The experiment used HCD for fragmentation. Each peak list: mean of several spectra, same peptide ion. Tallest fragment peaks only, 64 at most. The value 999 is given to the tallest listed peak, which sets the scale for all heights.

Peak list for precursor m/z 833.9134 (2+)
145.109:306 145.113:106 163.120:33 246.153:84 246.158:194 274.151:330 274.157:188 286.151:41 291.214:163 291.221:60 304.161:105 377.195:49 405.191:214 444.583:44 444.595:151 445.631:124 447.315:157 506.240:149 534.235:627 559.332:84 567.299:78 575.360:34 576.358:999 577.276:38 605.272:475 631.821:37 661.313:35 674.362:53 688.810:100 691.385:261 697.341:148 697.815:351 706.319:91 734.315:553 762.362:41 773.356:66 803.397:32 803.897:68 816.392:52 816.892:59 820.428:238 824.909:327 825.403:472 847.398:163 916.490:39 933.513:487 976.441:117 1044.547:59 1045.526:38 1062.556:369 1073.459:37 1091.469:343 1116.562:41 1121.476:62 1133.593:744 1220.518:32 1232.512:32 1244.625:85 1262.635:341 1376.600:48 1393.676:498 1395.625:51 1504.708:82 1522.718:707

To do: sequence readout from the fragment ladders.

Since the precursor at m/z 833.9134 has charge 2+, its neutral mass is 1665.812 Da.

y-ion series, C-terminus onward, starting at 19.018 (water plus a proton):
y1 291.214: +272.196 = K(+144.10)
y2 447.315: +156.101 = R
y3 576.358: +129.043 = E
y4 691.385: +115.027 = D
y5 820.428: +129.043 = E
y6 933.513: +113.085 = L/I
y7 1062.556: +129.043 = E
y8 1133.593: +71.037 = A
y9 1262.635: +129.042 = E
y10 1393.676: +131.041 = M
Remaining mass between the last y ion and MH+: 273.14 = E with the terminal +144.10

b ladder as read from the N-terminus, with a proton (1.007) as the base:
b1 274.151: +273.144 = E with the terminal +144.10
b2 405.191: +131.040 = M
b3 534.235: +129.044 = E
b4 605.272: +71.037 = A
b5 734.315: +129.043 = E
b6 847.398: +113.083 = L/I
b7 976.441: +129.043 = E
b8 1091.469: +115.028 = D
b9 1220.518: +129.049 = E
b10 1376.600: +156.082 = R
Final b -> MH+ less water: 272.21 = K(+144.10)

Matched peptide: [+144.1021]-EMEAELEDERK[+144.1021]. Calculated mass: 1665.812 Da. The ladders do not distinguish L from I.

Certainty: confident
Labelled peaks:
mz,ion
576.358,y3
1133.593,y8
534.235,b3
734.315,b5
1393.676,y10
933.513,y6
605.272,b4
825.403,prec-NH3++
1062.556,y7
1091.469,b8
1262.635,y9
274.151,b1
824.909,prec-H2O++
145.109,tag ion
691.385,y4
820.428,y5
405.191,b2
246.158,a1
847.398,b6
291.214,y1
447.315,y2
506.240,a3
697.341,y10++
976.441,b7
688.810,b10++
706.319,a5
1244.625,y9-H2O
559.332,y3-NH3
567.299,y8++
1044.547,y7-H2O
674.362,y4-NH3
377.195,a2
1376.600,b10
1116.562,y8-NH3
286.151,int(ER)
916.490,y6-NH3
1045.526,y7-NH3
577.276,a4
1073.459,b8-H2O
631.821,y9++
803.397,y5-NH3
1220.518,b9